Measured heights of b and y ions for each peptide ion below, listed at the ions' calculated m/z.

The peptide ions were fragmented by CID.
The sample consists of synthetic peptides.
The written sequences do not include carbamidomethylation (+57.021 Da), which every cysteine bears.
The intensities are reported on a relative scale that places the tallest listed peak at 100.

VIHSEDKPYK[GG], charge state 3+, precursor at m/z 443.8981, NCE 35
213.160/13 b2,261.156/17 y1,325.187/8 y4++,341.164/4 b6++,350.219/14 b3,382.701/10 y5++,405.211/23 b7++,424.219/18 y2
437.251/26 b4,453.738/1 b8++,490.738/12 y7++,521.272/13 y3,535.269/32 b9++,559.267/100 y8++,566.293/9 b5,615.809/5 y9++
681.320/13 b6,764.394/4 y5,809.415/7 b7

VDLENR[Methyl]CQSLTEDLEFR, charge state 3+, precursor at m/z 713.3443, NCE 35
215.103/2 b2,282.661/1 y4++,322.187/17 y2,328.187/3 b3,451.230/17 y3,455.219/6 y7++,457.229/4 b4,511.761/5 y8++
515.243/12 b8++,555.277/2 y9++,558.759/16 b9++,564.314/13 y4,571.272/4 b5,615.301/23 b10++,619.307/3 y10++,665.825/24 b11++
679.341/34 y5,699.322/6 y11++,730.346/5 b12++,741.389/6 b6,784.380/6 y12++,787.859/13 b13++,808.384/47 y6,841.402/29 y13++
844.401/11 b14++,901.420/7 b7,905.923/29 y14++,909.431/100 y7,962.465/32 y15++,982.457/4 b16++,1019.979/14 y16++,1022.515/18 y8
1029.478/6 b8,1109.547/14 y9,1116.510/5 b9,1229.594/5 b10,1237.606/2 y10,1330.642/1 b11

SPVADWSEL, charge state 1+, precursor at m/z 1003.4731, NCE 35
284.160/1 b3,348.177/2 y3,355.198/3 b4,470.225/26 b5,534.256/5 y4,649.283/6 y5,656.304/58 b6,720.320/14 y6
743.336/36 b7,819.388/5 y7,872.378/100 b8,916.441/3 y8

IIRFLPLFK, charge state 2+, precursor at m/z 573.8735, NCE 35
227.175/1 b2,294.181/33 y2,370.745/11 b6++,383.277/6 b3,407.265/3 y3,427.287/4 b7++,460.789/3 y7++,500.821/3 b8++
504.318/38 y4,517.331/4 y8++,530.345/7 b4,617.402/2 y5,643.429/52 b5,740.482/7 b6,764.471/7 y6,853.566/100 b7
920.572/4 y7,1000.634/65 b8

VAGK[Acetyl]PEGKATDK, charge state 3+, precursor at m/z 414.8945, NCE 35
171.113/7 b2,228.134/1 b3,310.174/3 y6++,398.240/1 b4,423.222/3 y8++,508.275/1 y9++,536.785/100 y10++,548.785/1 b11++
572.304/27 y11++,845.436/3 y8

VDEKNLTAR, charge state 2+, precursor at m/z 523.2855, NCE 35
175.119/4 y1,215.103/8 b2,246.156/5 y2,344.145/5 b3,347.204/19 y3,351.716/10 y6++,416.238/100 y7++,436.230/2 b8++
460.288/19 y4,472.240/3 b4,473.751/32 y8++,574.331/62 y5,586.283/5 b5,699.367/3 b6,702.426/14 y6,831.468/8 y7
871.452/2 b8,946.495/1 y8

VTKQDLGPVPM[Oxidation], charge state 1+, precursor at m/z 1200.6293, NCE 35
459.227/2 y4,516.249/5 y5,572.304/2 b5,629.333/5 y6,685.388/11 b6,742.409/7 b7,744.360/2 y7,839.462/4 b8
872.418/2 y8,938.531/100 b9,1000.513/6 y9,1035.583/7 b10,1101.561/1 y10